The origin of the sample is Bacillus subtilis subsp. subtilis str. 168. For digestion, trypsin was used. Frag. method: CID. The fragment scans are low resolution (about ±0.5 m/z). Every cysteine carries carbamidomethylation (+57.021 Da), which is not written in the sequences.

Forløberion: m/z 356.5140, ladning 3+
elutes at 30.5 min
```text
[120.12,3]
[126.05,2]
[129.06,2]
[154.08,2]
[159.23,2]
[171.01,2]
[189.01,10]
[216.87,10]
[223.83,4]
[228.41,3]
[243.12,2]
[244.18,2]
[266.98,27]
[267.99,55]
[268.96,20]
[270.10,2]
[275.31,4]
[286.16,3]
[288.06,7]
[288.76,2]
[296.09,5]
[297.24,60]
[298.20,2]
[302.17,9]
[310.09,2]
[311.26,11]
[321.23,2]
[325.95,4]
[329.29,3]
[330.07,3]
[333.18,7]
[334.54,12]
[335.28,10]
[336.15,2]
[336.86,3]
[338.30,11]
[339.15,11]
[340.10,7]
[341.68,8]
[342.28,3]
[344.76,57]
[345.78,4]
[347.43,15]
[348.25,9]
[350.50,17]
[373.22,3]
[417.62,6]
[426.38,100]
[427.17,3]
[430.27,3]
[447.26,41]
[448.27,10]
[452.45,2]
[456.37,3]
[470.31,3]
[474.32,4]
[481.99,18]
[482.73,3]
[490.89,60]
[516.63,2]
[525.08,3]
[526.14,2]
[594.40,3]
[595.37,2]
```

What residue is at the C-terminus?
Lysine (K)

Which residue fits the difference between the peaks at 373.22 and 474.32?
Measured gap 101.10 versus residue mass 101.05: a match to threonine (T).

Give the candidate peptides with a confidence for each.
SERTFNWK
Match confidence: 99%

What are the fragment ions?
| m/z | ion |
|---|---|
| 120.12 | imm F |
| 189.01 | a2+ |
| 302.17 | b5-H2O++ |
| 311.26 | b5++ |
| 333.18 | y2+ |
| 339.15 | y5-H2O++ |
| 350.50 | p-H2O+++ |
| 373.22 | b3+ |
| 426.38 | y6++ |
| 447.26 | y3+ |
| 448.27 | y3+ M+1 |
| 474.32 | b4+ |
| 490.89 | y7++ |
| 594.40 | y4+ |

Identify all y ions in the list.
y2, y3, y4, y6 and y7.